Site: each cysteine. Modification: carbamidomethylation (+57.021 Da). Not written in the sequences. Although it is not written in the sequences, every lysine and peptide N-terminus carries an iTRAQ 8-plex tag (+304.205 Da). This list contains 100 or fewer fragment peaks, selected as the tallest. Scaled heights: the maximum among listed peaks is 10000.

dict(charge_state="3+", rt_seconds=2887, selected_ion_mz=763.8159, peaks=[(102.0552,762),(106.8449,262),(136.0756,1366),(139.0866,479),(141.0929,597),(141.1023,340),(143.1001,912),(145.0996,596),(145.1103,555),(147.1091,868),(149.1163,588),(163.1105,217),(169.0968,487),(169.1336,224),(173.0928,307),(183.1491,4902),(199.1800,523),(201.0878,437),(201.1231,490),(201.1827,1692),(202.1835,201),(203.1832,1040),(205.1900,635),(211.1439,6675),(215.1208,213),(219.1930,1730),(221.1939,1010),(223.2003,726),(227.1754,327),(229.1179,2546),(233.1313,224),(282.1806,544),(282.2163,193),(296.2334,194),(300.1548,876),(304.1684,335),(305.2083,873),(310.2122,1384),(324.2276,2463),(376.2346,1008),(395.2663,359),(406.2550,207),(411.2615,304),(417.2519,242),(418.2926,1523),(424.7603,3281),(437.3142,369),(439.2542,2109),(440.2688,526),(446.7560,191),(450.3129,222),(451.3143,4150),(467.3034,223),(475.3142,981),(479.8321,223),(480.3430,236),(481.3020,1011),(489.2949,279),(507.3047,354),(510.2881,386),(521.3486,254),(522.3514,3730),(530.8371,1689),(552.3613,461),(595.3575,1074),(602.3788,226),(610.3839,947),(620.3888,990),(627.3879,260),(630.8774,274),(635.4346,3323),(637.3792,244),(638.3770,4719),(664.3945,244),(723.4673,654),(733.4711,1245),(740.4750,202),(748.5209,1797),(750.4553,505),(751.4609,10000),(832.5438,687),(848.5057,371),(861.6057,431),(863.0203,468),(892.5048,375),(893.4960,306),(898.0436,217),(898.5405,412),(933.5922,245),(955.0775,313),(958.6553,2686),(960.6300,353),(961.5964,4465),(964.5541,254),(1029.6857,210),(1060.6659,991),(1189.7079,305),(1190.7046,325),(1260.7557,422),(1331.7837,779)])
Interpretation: LGYIPIVEAAPLIIAK - 99%
Calculated mass: 2288.4333 Da | Explained intensity: 68% | Backbone bonds with an ion: 15 of 15 | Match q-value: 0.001 | Organism: Microcystis aeruginosa
Assigned peaks: {"102.06": "immonium E", "136.08": "immonium Y", "141.10": "internal AP-CO", "169.10": "internal AP", "173.09": "internal EA-CO", "183.15": "internal IP-CO", "199.18": "internal LI-CO", "201.09": "internal EA", "201.12": "internal VE-CO", "211.14": "internal IP", "227.18": "internal LI", "229.12": "internal VE", "282.18": "internal APL", "300.15": "internal VEA", "305.21": "cleaved tag", "310.21": "internal PIV", "324.23": "internal IPI", "418.29": "b1", "439.25": "internal PIVE", "451.31": "y1", "475.31": "b2", "479.83": "y6++", "510.29": "internal PIVEA", "522.35": "y2", "610.38": "a3", "635.43": "y3", "638.38": "b3", "723.47": "a4", "748.52": "y4", "751.46": "b4", "848.51": "b5", "861.61": "y5", "958.66": "y6", "961.60": "b6", "1029.69": "y7", "1060.67": "b7", "1189.71": "b8", "1190.70": "b8 isotope", "1260.76": "b9", "1331.78": "b10"}

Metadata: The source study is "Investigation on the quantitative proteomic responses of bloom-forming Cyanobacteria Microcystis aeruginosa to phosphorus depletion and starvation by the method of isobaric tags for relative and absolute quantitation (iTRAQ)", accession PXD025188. Sampled organism(s): Microcystis aeruginosa. Experimental condition: strain: FACHB-905; material: cells; medium: BG-11 with varied phosphorus; time: 7 days; mixed conditions: phosphorus 5.4 mg/L (2 replicates), 0.054 mg/L (3 replicates), 0 mg/L (3 replicates); fraction: SCX fraction 10. Cleaved with trypsin. The spectra come from Q Exactive HF, and fragmentation was by HCD.